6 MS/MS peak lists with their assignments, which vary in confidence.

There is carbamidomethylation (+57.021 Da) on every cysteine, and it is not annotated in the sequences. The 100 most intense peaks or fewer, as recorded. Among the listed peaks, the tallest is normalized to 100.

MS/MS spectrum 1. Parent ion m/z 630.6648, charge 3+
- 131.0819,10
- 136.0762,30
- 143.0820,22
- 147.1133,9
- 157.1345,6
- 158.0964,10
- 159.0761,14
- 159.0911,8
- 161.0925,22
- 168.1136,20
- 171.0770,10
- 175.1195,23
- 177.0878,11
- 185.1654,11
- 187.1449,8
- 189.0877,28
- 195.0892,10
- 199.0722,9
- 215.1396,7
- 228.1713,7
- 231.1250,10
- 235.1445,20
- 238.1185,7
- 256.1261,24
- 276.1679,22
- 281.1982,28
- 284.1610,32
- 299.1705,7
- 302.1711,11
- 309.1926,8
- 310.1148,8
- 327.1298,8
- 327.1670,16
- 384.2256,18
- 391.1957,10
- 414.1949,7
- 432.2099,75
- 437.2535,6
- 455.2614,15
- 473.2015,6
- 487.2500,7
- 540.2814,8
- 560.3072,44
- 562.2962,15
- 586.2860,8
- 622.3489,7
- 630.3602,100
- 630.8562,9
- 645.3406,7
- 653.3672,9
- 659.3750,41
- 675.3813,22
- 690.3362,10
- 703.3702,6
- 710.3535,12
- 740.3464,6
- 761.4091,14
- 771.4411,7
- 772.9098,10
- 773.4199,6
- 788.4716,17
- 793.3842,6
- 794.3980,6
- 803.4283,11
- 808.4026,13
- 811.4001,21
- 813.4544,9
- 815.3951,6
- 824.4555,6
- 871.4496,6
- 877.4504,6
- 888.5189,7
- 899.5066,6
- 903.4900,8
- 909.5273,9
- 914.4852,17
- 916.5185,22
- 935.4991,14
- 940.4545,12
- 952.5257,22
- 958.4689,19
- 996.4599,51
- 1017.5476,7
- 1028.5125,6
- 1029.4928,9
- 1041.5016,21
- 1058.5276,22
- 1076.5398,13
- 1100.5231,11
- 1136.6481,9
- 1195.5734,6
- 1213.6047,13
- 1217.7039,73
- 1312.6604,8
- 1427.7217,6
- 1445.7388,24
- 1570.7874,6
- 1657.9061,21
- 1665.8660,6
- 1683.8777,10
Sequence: unknown

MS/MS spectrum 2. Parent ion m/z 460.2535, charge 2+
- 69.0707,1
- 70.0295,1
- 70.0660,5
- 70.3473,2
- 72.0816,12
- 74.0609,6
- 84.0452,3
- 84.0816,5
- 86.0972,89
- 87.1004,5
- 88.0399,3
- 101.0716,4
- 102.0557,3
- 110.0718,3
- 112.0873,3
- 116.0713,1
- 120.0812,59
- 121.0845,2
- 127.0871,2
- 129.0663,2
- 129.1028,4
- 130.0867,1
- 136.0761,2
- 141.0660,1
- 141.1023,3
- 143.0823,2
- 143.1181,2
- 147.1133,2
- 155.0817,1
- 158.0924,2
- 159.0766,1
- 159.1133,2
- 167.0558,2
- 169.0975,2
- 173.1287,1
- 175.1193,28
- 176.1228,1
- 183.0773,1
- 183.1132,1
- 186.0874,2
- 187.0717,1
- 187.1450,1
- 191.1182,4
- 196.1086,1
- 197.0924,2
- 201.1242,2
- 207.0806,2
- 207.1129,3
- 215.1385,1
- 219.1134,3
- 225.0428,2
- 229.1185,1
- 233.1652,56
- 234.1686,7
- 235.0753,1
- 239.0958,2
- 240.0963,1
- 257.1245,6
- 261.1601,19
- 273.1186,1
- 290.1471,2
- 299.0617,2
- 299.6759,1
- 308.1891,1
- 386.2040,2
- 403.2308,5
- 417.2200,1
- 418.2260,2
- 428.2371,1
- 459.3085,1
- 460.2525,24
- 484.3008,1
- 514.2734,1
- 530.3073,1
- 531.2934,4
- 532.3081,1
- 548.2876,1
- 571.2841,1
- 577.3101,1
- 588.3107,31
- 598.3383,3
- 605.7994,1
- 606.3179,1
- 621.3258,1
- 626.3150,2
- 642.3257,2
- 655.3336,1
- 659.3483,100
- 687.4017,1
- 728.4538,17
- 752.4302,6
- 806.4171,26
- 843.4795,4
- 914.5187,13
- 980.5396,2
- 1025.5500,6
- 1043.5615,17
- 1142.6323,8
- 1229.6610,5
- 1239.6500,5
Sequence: LFAGQIDR
Conf.: 98%
Ion assignments:
m/z 84.05: Q-17 immonium
m/z 86.10: L/I immonium
m/z 87.10: L/I immonium+i
m/z 88.04: D immonium
m/z 101.07: Q immonium
m/z 112.09: R-17 immonium
m/z 120.08: F immonium
m/z 121.08: F immonium+i
m/z 129.07: AG internal
m/z 158.09: y1-17
m/z 175.12: y1
m/z 176.12: y1+i
m/z 186.09: GQ internal
m/z 191.12: FA-28 internal
m/z 201.12: ID-28 internal
m/z 219.11: FA internal
m/z 229.12: ID internal
m/z 233.17: a2
m/z 234.17: a2+i
m/z 257.12: AGQ internal
m/z 261.16: b2
m/z 273.12: y2-17
m/z 290.15: y2
m/z 386.20: y3-17
m/z 403.23: y3
m/z 460.25: prec^2
m/z 531.29: y4
m/z 571.28: y5-17
m/z 588.31: y5
m/z 642.33: y6-17
m/z 659.35: y6
m/z 806.42: y7

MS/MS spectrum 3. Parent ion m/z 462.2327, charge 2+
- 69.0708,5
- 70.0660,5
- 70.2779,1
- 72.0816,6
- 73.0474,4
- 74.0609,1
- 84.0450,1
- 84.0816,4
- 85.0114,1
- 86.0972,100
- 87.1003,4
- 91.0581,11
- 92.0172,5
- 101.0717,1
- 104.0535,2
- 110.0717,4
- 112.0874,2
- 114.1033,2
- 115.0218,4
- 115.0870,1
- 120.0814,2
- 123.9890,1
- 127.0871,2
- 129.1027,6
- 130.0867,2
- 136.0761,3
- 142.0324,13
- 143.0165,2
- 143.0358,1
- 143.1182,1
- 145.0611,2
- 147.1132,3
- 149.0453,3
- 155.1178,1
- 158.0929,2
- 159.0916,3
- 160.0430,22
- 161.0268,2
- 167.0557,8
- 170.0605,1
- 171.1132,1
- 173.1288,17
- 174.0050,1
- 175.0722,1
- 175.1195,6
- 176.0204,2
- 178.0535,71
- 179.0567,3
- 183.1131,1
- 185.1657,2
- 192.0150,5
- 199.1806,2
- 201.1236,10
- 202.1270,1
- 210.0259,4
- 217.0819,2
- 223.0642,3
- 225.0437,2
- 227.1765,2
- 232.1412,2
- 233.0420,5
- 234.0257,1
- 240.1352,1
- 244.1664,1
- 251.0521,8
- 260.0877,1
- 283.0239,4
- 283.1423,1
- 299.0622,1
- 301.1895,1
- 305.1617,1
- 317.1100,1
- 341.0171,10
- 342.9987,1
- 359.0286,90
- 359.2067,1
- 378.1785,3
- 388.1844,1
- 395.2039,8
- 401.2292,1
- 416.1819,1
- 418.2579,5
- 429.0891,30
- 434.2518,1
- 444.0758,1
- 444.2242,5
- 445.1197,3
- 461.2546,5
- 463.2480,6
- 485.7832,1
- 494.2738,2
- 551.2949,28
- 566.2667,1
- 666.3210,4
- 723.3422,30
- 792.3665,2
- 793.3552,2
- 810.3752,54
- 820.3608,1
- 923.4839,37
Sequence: ISGDGVYGR
Conf.: 99%
Ion assignments:
m/z 72.08: V immonium
m/z 86.10: L/I immonium
m/z 87.10: L/I immonium+i
m/z 112.09: R-17 immonium
m/z 136.08: Y immonium
m/z 158.09: y1-17
m/z 173.13: a2
m/z 175.12: y1
m/z 183.11: b2-18
m/z 201.12: b2
m/z 202.13: b2+i
m/z 232.14: y2
m/z 240.14: b3-18
m/z 260.09: SGD internal
m/z 317.11: SGDG internal
m/z 378.18: y3-17
m/z 395.20: y3
m/z 494.27: y4
m/z 551.29: y5
m/z 666.32: y6
m/z 723.34: y7
m/z 792.37: y8-18
m/z 793.36: y8-17
m/z 810.38: y8

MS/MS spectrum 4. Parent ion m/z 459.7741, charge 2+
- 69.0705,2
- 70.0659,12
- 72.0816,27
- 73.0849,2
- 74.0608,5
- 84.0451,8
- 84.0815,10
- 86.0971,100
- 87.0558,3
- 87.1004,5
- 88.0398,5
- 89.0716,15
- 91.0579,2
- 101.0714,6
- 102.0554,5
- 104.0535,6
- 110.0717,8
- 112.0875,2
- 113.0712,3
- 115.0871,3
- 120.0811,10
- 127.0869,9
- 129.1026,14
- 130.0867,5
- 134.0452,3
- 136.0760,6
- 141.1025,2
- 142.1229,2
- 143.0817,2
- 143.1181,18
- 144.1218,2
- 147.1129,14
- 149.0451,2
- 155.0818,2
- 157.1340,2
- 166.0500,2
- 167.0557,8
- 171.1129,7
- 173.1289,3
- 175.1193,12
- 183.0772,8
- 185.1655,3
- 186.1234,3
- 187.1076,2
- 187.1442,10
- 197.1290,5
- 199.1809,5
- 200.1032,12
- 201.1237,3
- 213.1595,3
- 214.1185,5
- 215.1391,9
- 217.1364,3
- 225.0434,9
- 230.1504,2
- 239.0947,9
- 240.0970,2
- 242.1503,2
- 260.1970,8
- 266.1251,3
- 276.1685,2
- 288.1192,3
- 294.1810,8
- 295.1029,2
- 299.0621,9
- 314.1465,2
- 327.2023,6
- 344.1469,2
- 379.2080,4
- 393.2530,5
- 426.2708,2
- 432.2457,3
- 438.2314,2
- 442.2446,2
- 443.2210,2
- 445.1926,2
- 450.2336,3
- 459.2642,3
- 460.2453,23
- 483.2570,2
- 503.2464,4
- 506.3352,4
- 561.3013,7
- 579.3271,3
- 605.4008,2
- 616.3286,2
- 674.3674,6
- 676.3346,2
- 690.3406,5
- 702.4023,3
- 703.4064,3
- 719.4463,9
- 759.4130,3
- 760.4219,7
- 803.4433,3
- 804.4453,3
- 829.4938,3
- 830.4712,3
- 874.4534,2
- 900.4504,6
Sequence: AQNVIVFK
Conf.: 95%
Ion assignments:
m/z 72.08: V immonium
m/z 73.08: V immonium+i
m/z 84.05: Q-17 immonium
m/z 84.08: K-17 immonium
m/z 86.10: L/I immonium
m/z 87.06: N immonium
m/z 87.10: L/I immonium+i
m/z 101.07: Q immonium
m/z 120.08: F immonium
m/z 129.10: y1-18
m/z 130.09: y1-17
m/z 147.11: y1
m/z 183.08: b2-17
m/z 200.10: b2
m/z 276.17: y2-18
m/z 294.18: y2
m/z 314.15: b3
m/z 327.20: NVI internal
m/z 393.25: y3
m/z 426.27: NVIV internal
m/z 506.34: y4
m/z 605.40: y5
m/z 719.45: y6
m/z 830.47: y7-17

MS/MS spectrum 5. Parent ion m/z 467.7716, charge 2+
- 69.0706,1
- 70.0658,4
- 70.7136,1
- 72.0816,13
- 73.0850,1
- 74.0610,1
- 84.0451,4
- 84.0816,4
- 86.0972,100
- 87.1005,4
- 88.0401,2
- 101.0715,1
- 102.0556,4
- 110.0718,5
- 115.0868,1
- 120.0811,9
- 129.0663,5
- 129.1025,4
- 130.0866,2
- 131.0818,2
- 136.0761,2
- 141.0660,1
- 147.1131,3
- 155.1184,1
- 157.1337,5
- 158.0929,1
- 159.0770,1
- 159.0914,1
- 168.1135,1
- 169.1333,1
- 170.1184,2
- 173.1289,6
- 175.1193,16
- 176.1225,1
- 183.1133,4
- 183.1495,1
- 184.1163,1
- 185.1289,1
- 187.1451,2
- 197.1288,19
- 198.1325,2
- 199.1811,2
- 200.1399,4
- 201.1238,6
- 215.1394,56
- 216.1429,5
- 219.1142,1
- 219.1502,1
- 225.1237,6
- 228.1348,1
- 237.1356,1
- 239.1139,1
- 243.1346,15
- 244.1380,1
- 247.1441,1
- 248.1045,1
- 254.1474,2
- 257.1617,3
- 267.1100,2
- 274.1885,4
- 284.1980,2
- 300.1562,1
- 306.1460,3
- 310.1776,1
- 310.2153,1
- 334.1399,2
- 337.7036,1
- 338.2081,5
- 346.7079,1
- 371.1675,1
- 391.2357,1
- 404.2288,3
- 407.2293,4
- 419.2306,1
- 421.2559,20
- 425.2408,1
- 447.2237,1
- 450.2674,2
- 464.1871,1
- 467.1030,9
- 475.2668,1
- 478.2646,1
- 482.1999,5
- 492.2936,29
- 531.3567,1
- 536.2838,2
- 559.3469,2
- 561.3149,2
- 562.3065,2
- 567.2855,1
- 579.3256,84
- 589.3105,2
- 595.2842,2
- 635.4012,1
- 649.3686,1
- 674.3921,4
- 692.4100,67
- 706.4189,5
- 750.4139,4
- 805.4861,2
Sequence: EILSAFVR
Conf.: 99%
Ion assignments:
m/z 72.08: V immonium
m/z 73.09: V immonium+i
m/z 84.05: E-18 immonium
m/z 86.10: L/I immonium
m/z 87.10: L/I immonium+i
m/z 102.06: a1
m/z 120.08: F immonium
m/z 131.08: SA-28 internal
m/z 141.07: SA-18 internal
m/z 158.09: y1-17
m/z 159.08: SA internal
m/z 173.13: LS-28 internal
m/z 175.12: y1
m/z 176.12: y1+i
m/z 183.11: LS-18 internal
m/z 184.12: LS-18 internal+i
m/z 201.12: LS internal
m/z 215.14: a2
m/z 216.14: a2+i
m/z 219.11: AF internal
m/z 219.15: FV-28 internal
m/z 225.12: b2-18
m/z 243.13: b2
m/z 244.14: b2+i
m/z 247.14: FV internal
m/z 257.16: y2-17
m/z 274.19: y2
m/z 306.15: SAF internal
m/z 337.70: y6-18^2
m/z 338.21: b3-18
m/z 346.71: y6^2
m/z 404.23: y3-17
m/z 419.23: LSAF internal
m/z 421.26: y3
m/z 425.24: b4-18
m/z 475.27: y4-17
m/z 492.29: y4
m/z 561.31: y5-18
m/z 579.33: y5
m/z 692.41: y6

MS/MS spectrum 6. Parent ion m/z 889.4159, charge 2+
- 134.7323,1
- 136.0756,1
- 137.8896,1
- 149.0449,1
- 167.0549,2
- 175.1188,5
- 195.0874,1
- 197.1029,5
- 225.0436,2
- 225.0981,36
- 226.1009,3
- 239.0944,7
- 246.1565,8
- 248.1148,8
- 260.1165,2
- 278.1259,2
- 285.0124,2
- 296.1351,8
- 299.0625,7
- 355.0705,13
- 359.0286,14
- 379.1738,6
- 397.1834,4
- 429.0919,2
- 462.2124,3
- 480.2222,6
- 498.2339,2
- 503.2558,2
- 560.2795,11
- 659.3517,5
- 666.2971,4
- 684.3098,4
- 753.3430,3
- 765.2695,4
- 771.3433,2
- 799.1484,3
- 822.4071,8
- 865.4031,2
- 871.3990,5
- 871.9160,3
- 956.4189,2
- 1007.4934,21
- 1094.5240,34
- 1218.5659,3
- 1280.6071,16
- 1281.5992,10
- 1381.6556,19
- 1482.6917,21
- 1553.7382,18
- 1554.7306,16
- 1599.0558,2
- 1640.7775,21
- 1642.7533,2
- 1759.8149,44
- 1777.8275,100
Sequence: unidentified

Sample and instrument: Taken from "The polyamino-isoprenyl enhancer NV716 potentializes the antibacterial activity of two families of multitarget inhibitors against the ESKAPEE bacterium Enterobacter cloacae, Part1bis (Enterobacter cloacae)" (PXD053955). organism=Enterobacter cloacae. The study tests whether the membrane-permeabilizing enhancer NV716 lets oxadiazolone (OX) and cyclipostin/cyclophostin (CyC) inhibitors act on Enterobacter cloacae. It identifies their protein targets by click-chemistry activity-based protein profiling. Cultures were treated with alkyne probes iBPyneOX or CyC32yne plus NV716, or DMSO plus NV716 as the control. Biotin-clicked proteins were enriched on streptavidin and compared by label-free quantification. The protease used was trypsin. Spectra from Q Exactive Plus. Fragment peaks have been charge-reduced to 1+ wherever their charge could be determined.